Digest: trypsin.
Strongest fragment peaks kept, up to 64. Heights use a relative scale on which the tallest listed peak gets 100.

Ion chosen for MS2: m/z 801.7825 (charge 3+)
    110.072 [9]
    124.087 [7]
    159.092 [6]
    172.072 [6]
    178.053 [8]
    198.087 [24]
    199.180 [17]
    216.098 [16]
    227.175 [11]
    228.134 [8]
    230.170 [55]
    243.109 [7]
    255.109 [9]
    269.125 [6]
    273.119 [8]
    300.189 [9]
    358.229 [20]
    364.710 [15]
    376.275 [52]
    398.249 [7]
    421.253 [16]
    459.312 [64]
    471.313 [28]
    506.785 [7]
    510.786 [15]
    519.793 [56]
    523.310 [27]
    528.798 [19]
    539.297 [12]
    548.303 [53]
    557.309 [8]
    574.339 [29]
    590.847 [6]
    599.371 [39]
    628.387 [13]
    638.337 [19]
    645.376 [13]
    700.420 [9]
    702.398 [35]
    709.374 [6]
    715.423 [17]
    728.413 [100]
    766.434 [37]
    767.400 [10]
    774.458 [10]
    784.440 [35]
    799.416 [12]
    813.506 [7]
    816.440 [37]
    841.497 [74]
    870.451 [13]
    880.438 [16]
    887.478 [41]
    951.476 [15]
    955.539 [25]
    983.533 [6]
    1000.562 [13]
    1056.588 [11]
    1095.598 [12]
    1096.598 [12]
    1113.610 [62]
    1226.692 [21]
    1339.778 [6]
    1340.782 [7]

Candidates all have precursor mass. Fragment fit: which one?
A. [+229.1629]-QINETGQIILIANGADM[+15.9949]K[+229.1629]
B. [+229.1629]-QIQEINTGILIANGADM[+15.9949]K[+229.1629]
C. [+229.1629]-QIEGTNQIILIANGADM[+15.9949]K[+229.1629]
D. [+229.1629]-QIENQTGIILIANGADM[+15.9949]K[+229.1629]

B - [+229.1629]-QIQEINTGILIANGADM[+15.9949]K[+229.1629]. Ion types: b and y; matched: 13 for A, 16 for B, 13 for C and 12 for D.

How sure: 0.99
Identified fragments:
230.17	intact tag
243.11	internal ANG
255.11	internal NTG-H2O
273.12	internal NTG
358.23	b(1)
376.28	y(1)
459.31	y(2)-CH4SO
471.31	b(2)
523.31	y(2)
574.34	y(3)-CH4SO
599.37	b(3)
638.34	y(3)
645.38	y(4)-CH4SO
700.42	a(4)
702.40	y(5)-CH4SO
709.37	y(4)
728.41	b(4)
813.51	a(5)
816.44	y(6)-CH4SO
841.50	b(5)
880.44	y(6)
887.48	y(7)-CH4SO
951.48	y(7)
955.54	b(6)
1000.56	y(8)-CH4SO
1056.59	b(7)
1095.60	b(8)-H2O
1096.60	b(8)-H2O M+1
1113.61	b(8)
1226.69	b(9)
1339.78	b(10)
1340.78	b(10) M+1